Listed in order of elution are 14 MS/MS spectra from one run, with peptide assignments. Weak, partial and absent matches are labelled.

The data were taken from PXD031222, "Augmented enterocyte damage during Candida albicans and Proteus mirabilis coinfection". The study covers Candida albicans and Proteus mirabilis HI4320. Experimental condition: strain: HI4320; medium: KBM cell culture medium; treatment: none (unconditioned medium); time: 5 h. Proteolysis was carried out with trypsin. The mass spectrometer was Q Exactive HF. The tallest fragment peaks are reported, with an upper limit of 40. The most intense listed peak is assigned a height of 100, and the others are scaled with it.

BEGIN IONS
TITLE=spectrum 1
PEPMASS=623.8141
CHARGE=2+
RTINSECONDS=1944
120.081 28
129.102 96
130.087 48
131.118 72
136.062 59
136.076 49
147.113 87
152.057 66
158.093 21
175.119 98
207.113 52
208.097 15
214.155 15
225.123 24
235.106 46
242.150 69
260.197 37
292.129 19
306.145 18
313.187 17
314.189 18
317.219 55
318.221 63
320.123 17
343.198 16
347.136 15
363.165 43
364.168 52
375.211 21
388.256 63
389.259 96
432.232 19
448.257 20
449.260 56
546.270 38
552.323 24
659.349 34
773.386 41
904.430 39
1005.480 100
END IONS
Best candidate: IQTMNIQQDR, probability 99%
PTMs: none; Error: +0.1 ppm; Explained intensity: 27%; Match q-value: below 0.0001
Peak labels:
1005.480 → y8
175.119 → y1
242.150 → b2
773.386 → y6
904.430 → y7
659.349 → y5
225.123 → b2-NH3
158.093 → y1-NH3
343.198 → b3
214.155 → a2
347.136 → internal TMN

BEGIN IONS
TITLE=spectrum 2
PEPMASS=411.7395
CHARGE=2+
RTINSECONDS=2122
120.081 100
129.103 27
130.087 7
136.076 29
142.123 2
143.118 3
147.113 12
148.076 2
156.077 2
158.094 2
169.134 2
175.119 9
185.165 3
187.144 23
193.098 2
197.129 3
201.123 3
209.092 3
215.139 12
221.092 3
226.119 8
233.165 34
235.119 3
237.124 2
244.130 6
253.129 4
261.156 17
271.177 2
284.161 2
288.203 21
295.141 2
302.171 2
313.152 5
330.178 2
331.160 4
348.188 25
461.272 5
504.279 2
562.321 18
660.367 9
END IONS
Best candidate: FITLSNK, probability 98%
PTMs: none; Error: -0.3 ppm; Explained intensity: 72%; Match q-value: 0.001
Peak labels:
120.081 → immonium F
233.165 → a2
129.103 → y1-H2O
348.188 → y3
187.144 → internal IT-CO
562.321 → b5
261.156 → b2
147.113 → y1
215.139 → internal IT
130.087 → y1-NH3
244.130 → y2-NH3
461.272 → y4
331.160 → y3-NH3
197.129 → internal IT-H2O
201.123 → internal LS
302.171 → internal TLS
330.178 → y3-H2O
284.161 → internal TLS-H2O

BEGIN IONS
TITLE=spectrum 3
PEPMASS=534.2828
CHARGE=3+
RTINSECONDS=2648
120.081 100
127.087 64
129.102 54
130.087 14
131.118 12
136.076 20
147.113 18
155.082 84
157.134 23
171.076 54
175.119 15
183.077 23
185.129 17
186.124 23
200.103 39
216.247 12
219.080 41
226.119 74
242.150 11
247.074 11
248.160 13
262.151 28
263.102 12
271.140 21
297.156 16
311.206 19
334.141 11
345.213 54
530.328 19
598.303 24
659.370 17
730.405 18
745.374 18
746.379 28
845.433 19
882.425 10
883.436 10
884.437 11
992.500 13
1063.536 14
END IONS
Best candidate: GPAIAQAFDAEGKPTK, probability 99%
PTMs: none; Error: +0.6 ppm; Explained intensity: 67%; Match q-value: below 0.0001
Peak labels:
120.081 → immonium F
155.082 → b2
226.119 → b3
127.087 → a2
345.213 → y3
129.102 → y1-H2O
200.103 → internal AQ
186.124 → internal GK
157.134 → internal AI-CO
271.140 → internal AQA
845.433 → y8
530.328 → y5
147.113 → y1
730.405 → y7
185.129 → internal AI
659.370 → y6
1063.536 → y10
130.087 → y1-NH3
248.160 → y2
992.500 → y9
263.102 → internal FD
334.141 → internal AFD

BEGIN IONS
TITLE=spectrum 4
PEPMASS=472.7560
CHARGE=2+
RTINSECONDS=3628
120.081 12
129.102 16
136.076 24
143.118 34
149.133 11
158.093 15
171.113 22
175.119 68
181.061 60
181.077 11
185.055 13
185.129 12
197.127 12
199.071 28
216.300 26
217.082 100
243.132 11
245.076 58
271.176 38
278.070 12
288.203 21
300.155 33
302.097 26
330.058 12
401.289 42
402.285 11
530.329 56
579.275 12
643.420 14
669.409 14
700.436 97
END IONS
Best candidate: EDILADIR, probability 85%
PTMs: none; Error: -0.0 ppm; Explained intensity: 48%; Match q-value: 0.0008
Peak labels:
217.082 → a2
700.436 → y6
175.119 → y1
245.076 → b2
271.176 → y2-NH3
300.155 → internal LAD
288.203 → y2
158.093 → y1-NH3
185.129 → internal LA

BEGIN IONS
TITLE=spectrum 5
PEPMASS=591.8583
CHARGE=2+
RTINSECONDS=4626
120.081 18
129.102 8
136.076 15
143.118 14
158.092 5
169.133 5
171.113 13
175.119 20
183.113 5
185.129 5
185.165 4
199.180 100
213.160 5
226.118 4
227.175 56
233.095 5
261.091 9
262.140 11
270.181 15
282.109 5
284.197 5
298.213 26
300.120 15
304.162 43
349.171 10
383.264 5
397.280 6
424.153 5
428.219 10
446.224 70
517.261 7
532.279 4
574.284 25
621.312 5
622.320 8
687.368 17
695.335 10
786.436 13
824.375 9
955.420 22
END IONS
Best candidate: LIAVVLGAPSDK, probability 99%
PTMs: none; Error: +0.1 ppm; Explained intensity: 71%; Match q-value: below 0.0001
Peak labels:
199.180 → a2
446.224 → y4
227.175 → b2
298.213 → b3
574.284 → y6
687.368 → y7
270.181 → internal AVV
300.120 → internal PSD
143.118 → internal AV-CO
786.436 → y8
171.113 → internal AV
262.140 → y2
428.219 → y4-H2O
349.171 → y3
129.102 → y1-H2O
517.261 → y5
397.280 → b4
284.197 → internal IAV
282.109 → internal PSD-H2O
213.160 → internal VL
185.129 → internal IA
383.264 → internal IAVV
185.165 → internal VL-CO
226.118 → internal GAP

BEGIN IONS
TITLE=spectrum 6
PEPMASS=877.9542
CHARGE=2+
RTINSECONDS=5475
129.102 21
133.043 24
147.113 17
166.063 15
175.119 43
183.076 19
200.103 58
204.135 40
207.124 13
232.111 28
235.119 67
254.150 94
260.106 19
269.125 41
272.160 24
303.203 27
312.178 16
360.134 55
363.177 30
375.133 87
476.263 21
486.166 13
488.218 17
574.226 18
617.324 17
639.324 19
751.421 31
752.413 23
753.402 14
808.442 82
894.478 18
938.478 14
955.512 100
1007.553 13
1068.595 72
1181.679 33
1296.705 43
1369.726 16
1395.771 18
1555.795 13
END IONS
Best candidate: AQC[Carbamidomethyl]VDIIFGPQTLHR, probability 99%
PTMs: carbamidomethylation on C3; Error: +0.3 ppm; Explained intensity: 59%; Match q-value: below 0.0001
Peak labels:
955.512 → y8
375.133 → internal C[Carbamidomethyl]VD
808.442 → y7
1068.595 → y9
200.103 → b2
360.134 → b3
175.119 → y1
1296.705 → y11
1181.679 → y10
751.421 → y6
232.111 → internal C[Carbamidomethyl]V-CO
133.043 → immonium C(cam)
260.106 → internal C[Carbamidomethyl]V
183.076 → b2-NH3
574.226 → b5
1395.771 → y12
488.218 → internal C[Carbamidomethyl]VDI
312.178 → y2
938.478 → y8-NH3
1555.795 → y13

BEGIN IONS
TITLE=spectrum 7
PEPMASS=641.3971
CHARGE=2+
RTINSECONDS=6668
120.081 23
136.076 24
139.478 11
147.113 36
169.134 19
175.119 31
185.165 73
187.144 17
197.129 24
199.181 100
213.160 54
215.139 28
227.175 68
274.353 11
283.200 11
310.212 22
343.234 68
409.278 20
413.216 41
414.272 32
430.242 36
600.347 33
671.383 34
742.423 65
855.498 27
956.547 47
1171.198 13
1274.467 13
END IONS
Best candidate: LVLTIAAGIPASR, probability 99%
PTMs: none; Error: -1.5 ppm; Explained intensity: 54%; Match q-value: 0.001
Peak labels:
185.165 → a2
742.423 → y8
213.160 → b2
956.547 → y10
413.216 → y4-NH3
430.242 → y4
671.383 → y7
600.347 → y6
175.119 → y1
215.139 → internal LT
855.498 → y9
197.129 → internal LT-H2O
409.278 → b4-H2O
187.144 → internal LT-CO

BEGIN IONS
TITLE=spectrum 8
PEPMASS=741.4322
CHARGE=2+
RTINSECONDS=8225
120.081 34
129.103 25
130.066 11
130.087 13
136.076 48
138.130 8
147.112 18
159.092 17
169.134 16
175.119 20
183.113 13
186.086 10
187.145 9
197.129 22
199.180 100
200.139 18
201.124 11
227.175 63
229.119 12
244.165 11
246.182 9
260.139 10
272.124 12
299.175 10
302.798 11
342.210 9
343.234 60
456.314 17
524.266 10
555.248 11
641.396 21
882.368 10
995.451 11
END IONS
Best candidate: LLIDTDGIANIPVK, probability 90%
PTMs: none; Error: -0.2 ppm; Explained intensity: 59%; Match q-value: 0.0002
Peak labels:
199.180 → a2
227.175 → b2
343.234 → y3
129.103 → y1-H2O
197.129 → internal PV
641.396 → y6
147.112 → y1
456.314 → y4
169.134 → internal PV-CO
130.087 → y1-NH3
229.119 → internal ID
201.124 → internal ID-CO
186.086 → internal AN
246.182 → y2

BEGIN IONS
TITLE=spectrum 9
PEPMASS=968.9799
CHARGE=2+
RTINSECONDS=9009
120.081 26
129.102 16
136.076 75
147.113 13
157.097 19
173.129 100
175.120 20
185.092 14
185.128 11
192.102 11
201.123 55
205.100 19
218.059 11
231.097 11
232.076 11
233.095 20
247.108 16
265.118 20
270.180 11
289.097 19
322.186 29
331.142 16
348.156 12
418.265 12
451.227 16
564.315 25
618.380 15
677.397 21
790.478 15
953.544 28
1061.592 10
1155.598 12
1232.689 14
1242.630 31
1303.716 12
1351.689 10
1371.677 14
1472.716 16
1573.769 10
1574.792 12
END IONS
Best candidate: TVYTTESSDYLILEFR, probability 99%
PTMs: none; Error: -0.7 ppm; Explained intensity: 65%; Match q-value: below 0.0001
Peak labels:
173.129 → a2
136.076 → immonium Y
201.123 → b2
1242.630 → y10
322.186 → y2
953.544 → y7
120.081 → immonium F
564.315 → y4
677.397 → y5
175.120 → y1
265.118 → internal YT
1472.716 → y12
247.108 → internal YT-H2O
451.227 → y3
790.478 → y6
1371.677 → y11
1155.598 → y9
231.097 → internal TE
1573.769 → y13

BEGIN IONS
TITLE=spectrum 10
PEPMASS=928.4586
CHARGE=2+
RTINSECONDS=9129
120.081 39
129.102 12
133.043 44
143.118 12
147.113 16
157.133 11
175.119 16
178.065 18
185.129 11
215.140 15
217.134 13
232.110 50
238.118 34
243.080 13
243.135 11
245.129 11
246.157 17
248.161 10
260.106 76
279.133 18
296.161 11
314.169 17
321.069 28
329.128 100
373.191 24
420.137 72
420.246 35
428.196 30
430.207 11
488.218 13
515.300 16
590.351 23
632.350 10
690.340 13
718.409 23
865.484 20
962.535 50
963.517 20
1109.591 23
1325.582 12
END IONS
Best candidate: VC[Carbamidomethyl]C[Carbamidomethyl]VIDFPFGAGLTATK, probability 99%
PTMs: carbamidomethylation on C2 and carbamidomethylation on C3; Error: +1.0 ppm; Explained intensity: 61%; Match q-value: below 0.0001
Peak labels:
260.106 → b2
420.137 → b3
232.110 → a2
962.535 → y10
133.043 → immonium C(cam)
120.081 → immonium F
420.246 → y4
321.069 → internal C[Carbamidomethyl]C[Carbamidomethyl]
373.191 → internal C[Carbamidomethyl]VI
718.409 → y8
590.351 → y6
1109.591 → y11
865.484 → y9
147.113 → y1
215.140 → internal LT
488.218 → internal C[Carbamidomethyl]VID
217.134 → internal FP-CO
129.102 → y1-H2O
430.207 → internal PFGAG
245.129 → internal FP
248.161 → y2

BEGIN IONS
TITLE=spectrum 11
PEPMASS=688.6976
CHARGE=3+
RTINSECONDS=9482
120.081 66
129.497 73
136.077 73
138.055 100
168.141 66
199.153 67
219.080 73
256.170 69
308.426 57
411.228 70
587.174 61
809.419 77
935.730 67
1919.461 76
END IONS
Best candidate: AM[Oxidation]LNPNSALLTLTYLGAER, probability 60%
Peak labels:
809.419 → y7
219.080 → b2
136.077 → immonium Y

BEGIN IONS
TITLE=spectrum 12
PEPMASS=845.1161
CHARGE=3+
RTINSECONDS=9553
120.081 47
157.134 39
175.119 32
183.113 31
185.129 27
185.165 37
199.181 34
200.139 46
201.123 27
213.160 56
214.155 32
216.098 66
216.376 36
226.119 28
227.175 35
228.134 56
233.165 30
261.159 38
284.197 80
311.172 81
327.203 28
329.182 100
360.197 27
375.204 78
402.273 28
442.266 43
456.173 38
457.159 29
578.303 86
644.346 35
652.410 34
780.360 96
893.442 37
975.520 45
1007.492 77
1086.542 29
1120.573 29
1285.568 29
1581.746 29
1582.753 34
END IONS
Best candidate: ISQIIVAINPEDDYFYHLALAK, probability 90%
PTMs: none; Error: +0.0 ppm; Explained intensity: 36%; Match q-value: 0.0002
Peak labels:
329.182 → b3
311.172 → b3-H2O
284.197 → internal IVA
120.081 → immonium F
200.139 → y2-H2O
442.266 → b4
456.173 → internal NPED
1582.753 → y13 iso1
652.410 → y6
183.113 → b2-H2O
1581.746 → y13
457.159 → internal PEDD
402.273 → y4
201.123 → b2

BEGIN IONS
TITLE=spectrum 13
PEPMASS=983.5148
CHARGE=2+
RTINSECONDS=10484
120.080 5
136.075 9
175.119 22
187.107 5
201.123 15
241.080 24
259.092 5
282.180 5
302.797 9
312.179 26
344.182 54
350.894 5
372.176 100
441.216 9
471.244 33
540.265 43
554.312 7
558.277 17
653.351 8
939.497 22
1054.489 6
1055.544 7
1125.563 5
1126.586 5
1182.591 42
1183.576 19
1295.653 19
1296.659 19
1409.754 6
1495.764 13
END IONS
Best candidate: [Acetyl]-TDIVSLLGADANSLLEHR, probability 99%
PTMs: acetylation on the N-terminus; Error: -0.9 ppm; Explained intensity: 87%; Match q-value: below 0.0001
Peak labels:
372.176 → b3
344.182 → a3
540.265 → b5-H2O
1182.591 → y11
471.244 → b4
312.179 → y2
241.080 → b2-H2O
939.497 → y8
175.119 → y1
1296.659 → y12 iso1
1295.653 → y12
558.277 → b5
201.123 → internal SL
1495.764 → y14
441.216 → y3
653.351 → b6-H2O
554.312 → y4
1125.563 → y10
259.092 → b2
187.107 → internal VS

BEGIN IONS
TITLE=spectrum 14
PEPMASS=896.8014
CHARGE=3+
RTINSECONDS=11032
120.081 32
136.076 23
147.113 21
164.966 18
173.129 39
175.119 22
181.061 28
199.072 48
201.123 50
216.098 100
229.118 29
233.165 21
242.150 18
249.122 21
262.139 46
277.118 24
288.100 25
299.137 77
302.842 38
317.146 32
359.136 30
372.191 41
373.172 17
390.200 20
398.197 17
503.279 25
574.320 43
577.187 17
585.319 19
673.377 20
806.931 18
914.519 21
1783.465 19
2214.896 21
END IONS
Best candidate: SQTVEFLVDNYVEHLIQVALQDK, probability 90%
PTMs: none; Error: +0.6 ppm; Explained intensity: 74%; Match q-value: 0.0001
Peak labels:
216.098 → b2
299.137 → b3-H2O
201.123 → internal TV
199.072 → b2-NH3
262.139 → y2
574.320 → y5
372.191 → y3-H2O
173.129 → internal TV-CO
317.146 → b3
120.081 → immonium F
229.118 → internal VE
503.279 → y4
277.118 → internal EF
136.076 → immonium Y
147.113 → y1
914.519 → y8
249.122 → internal EF-CO
673.377 → y6
390.200 → y3
242.150 → internal IQ
373.172 → y3-NH3
398.197 → b4-H2O